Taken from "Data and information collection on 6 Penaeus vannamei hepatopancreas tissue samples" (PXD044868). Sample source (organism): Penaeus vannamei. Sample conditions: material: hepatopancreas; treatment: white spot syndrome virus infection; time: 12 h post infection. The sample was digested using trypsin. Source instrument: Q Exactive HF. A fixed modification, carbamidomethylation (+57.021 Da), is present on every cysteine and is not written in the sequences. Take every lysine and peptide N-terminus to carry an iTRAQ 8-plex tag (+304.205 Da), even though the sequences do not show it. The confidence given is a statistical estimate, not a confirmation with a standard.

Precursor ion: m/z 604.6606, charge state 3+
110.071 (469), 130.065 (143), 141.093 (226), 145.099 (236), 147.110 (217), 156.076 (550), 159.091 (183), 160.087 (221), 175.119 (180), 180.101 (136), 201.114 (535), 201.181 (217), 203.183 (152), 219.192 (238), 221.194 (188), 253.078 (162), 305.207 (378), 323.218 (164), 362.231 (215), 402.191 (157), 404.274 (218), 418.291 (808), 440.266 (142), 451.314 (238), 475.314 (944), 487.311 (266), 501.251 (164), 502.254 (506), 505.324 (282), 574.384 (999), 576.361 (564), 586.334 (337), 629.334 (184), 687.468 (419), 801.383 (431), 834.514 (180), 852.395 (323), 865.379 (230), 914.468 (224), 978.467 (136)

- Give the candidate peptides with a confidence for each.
  GIVIM[Oxidation]IGDNTVM[Oxidation]GR (99%)

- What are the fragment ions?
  {"y1": 175.119, "b1": 362.231, "b2": 475.314, "b3": 574.384, "y6-CH4SO": 629.334, "b4": 687.468, "y8-CH4SO": 801.383, "b5": 834.514, "y8": 865.379, "y9-CH4SO": 914.468, "y9": 978.467}